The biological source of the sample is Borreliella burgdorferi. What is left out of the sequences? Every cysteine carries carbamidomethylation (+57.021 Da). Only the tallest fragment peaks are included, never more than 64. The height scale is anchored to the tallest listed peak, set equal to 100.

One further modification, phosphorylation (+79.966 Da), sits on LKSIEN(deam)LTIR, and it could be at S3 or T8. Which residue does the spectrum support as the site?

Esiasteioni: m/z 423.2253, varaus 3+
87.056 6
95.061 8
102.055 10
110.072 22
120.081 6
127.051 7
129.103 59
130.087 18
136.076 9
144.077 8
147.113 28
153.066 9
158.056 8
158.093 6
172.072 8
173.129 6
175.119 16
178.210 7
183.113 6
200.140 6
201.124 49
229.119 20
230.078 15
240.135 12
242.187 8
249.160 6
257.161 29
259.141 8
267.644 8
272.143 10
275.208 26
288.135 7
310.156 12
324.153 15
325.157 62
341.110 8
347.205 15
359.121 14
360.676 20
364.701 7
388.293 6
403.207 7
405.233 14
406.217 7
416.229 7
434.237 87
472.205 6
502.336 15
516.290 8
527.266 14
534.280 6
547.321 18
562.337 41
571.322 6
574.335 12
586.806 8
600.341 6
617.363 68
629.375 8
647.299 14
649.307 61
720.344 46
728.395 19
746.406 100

For y4 at 502.336, y5 at 617.363 and y6 at 746.406, S3 gives a match and placement on T8 gives none. S3 bears the modification, and the peptide is LKS(ph)IEN(deam)LTIR.

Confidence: 99%
Ion assignments: y1 +R at 175.119, y4 +LTI at 502.336, y5 +N(deam) at 617.363, y6 +E at 746.406, b2 +LK at 242.187, y1-17 at 158.093, y5-17 at 600.341, y6-18 at 728.395, y6-18^2 at 364.701, E immonium at 102.055